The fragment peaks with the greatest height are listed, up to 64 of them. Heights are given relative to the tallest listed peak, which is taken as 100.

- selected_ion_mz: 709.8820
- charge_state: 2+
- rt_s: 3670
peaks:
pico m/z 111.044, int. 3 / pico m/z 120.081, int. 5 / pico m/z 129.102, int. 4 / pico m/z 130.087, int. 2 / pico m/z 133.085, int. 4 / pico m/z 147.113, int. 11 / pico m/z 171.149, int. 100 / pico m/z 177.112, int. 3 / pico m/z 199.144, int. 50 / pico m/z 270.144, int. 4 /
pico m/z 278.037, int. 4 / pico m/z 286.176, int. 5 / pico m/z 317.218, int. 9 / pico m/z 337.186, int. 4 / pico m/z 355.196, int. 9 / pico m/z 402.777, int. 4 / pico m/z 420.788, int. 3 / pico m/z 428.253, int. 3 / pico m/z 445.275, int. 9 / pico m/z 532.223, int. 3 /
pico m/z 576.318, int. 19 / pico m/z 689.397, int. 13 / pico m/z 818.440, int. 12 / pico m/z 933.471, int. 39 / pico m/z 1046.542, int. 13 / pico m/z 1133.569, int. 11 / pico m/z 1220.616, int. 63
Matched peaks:
ion	m/z
y1-H2O	129.10
y1-NH3	130.09
y1	147.11
a2	171.15
b2	199.14
b3	286.18
y3	317.22
b4-H2O	355.20
y4-NH3	428.25
y4	445.28
y5	576.32
y6	689.40
y7	818.44
y8	933.47
y9	1046.54
y10	1133.57
y11	1220.62
Best candidate: VVSSIDEIMQGIK 0.99
Calculated monoisotopic mass: 1417.7487 Da; Precursor mass error: +0.5 ppm; Matched intensity: 91%; Cleavages seen: 10 of 12; Organism: Saccharomyces cerevisiae; Measured neutral mass: 1417.749 Da

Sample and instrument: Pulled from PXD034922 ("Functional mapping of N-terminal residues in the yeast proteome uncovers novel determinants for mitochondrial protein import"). Derived from Saccharomyces cerevisiae. Conditions of this sample: strain: BY4741; material: cells; genotype: MAK3-protein A tagged; treatment: bait Mak3p (NatC); extract: IgG affinity purification of translating ribosomes (sel-TRAP). Protease for the digest: trypsin. Spectra were acquired by HCD fragmentation; the instrument was Q Exactive.